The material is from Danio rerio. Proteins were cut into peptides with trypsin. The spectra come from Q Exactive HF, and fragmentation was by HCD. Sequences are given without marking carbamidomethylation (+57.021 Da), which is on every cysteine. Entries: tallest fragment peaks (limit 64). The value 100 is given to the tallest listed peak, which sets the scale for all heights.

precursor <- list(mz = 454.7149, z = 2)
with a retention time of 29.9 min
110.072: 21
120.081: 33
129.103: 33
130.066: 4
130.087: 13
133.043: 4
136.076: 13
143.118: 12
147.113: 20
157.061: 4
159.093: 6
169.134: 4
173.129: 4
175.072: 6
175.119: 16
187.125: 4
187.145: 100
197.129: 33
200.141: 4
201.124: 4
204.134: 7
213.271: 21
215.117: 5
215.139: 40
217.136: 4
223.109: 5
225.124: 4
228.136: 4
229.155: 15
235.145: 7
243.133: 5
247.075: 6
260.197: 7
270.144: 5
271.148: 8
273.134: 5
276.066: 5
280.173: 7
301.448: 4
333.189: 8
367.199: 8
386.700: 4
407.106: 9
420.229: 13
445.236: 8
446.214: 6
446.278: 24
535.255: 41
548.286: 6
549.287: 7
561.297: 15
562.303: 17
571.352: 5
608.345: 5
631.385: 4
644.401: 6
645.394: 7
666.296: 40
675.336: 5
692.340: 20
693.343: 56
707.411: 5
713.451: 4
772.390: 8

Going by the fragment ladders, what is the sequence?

The precursor, m/z 454.7149 with charge state 2+, has neutral mass 907.415 Da.

y ladder (C-terminus first), start = water + proton (19.018):
y1 147.113: +128.095 = K
y2 260.197: +113.084 = L/I
y3 420.229: +160.032 = C(+57.02)
y4 535.255: +115.026 = D
y5 666.296: +131.041 = M
The whole peptide (MH+) lies 242.13 above the last y ion, matching possibly E + L/I, or K + N

Together the steps give <242.13>MDCLK, with each open stretch written as its mass. L is written for L/I.

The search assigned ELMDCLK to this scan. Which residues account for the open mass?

EL weighs 242.127, for the gap of 242.13.
Total: 907.414 Da calculated, 907.415 Da from the precursor.

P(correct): 0.98
Identified fragments:
* 147.113 = y1 +K
* 260.197 = y2 +L
* 420.229 = y3 +C
* 535.255 = y4 +D
* 666.296 = y5 +M
* 243.133 = b2 +EL
* 129.103 = y1-H2O
* 130.087 = y1-NH3
* 225.124 = b2-H2O
* 215.139 = a2
* 407.106 = internal MDC
* 133.043 = immonium C(cam)